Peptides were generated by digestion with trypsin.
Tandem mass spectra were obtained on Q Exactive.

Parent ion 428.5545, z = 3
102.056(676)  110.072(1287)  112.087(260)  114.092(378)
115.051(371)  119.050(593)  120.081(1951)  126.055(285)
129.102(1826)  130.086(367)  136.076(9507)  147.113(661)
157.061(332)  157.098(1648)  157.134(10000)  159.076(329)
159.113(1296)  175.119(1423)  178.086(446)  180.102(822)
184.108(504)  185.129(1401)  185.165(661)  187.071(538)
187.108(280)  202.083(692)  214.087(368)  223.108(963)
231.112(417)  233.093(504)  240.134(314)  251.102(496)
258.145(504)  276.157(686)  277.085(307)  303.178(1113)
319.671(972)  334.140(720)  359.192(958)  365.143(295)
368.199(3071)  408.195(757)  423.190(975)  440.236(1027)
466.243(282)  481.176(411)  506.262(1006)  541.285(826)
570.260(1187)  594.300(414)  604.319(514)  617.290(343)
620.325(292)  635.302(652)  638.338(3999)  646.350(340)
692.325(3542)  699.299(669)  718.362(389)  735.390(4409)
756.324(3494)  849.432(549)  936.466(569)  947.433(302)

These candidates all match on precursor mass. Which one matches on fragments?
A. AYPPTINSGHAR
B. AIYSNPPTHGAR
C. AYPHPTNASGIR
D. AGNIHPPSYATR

Choose B, AIYSNPPTHGAR.

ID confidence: 99%
Fragment annotation:
110.072	H immonium
112.087	R-NH3 immonium
136.076	Y immonium
157.134	a2
175.119	y1
185.129	b2
202.083	internal SN
223.108	internal YS-CO
233.093	internal YS-H2O
251.102	internal YS
303.178	y3
319.671	y6++
359.192	y7-H2O++
365.143	internal YSN
368.199	y7++
440.236	y4
541.285	y5
620.325	y6-H2O
638.338	y6
718.362	y7-NH3
735.390	y7
849.432	y8
936.466	y9
Looks chimeric with: VGEFM[Oxidation]EK, 2+, precursor 428.20. Ions: y1 147.113, b2 157.098, y2 276.157, y3 423.190, y4 570.260, y5 699.299, y6 756.324